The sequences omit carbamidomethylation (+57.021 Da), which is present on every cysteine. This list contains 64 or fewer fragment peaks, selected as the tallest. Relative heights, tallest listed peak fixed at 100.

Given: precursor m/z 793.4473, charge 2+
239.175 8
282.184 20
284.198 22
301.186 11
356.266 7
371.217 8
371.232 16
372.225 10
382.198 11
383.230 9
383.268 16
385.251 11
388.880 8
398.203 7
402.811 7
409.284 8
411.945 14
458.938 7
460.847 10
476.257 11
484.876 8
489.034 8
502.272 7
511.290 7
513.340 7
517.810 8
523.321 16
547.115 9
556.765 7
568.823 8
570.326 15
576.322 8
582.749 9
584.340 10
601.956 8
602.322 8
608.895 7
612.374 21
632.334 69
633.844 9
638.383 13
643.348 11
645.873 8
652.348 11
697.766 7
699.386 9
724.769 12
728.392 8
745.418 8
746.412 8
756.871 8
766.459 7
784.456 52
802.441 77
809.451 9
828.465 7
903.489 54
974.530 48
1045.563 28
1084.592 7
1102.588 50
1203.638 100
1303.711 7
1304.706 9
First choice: VAIVTGAATGIGVETAR (prob. 99%)
Modified residues: none
Molecular formula: C68H120N20O23
Monoisotopic mass: 1584.8835 Da
Mass error: -2.2 ppm
Explained intensity: 61%
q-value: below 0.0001
Measured neutral mass: 1584.880 Da
Order not shown by the fragments: V1-I3, G12-R17
Marked peaks: 284.198 is b3 | 371.232 is int(IVTG) | 383.268 is b4 | 523.321 is b6-H2O | 602.322 is y13++ | 612.374 is b7 | 632.334 is y6 | 643.348 is y14-NH3++ | 699.386 is y15-H2O++ | 728.392 is y7-NH3 | 745.418 is y7 | 766.459 is b9-H2O | 784.456 is b9 | 802.441 is y8 | 903.489 is y9 | 974.530 is y10 | 1045.563 is y11 | 1084.592 is y12-H2O | 1102.588 is y12 | 1203.638 is y13

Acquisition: In terms of species, the sample is from Caulobacter vibrioides NA1000. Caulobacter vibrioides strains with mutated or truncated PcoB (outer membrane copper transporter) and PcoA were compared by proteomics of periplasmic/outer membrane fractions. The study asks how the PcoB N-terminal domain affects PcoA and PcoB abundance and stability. Sample conditions: strain: NA1000; medium: PYE. Digested with trypsin. Data acquired on timsTOF Pro.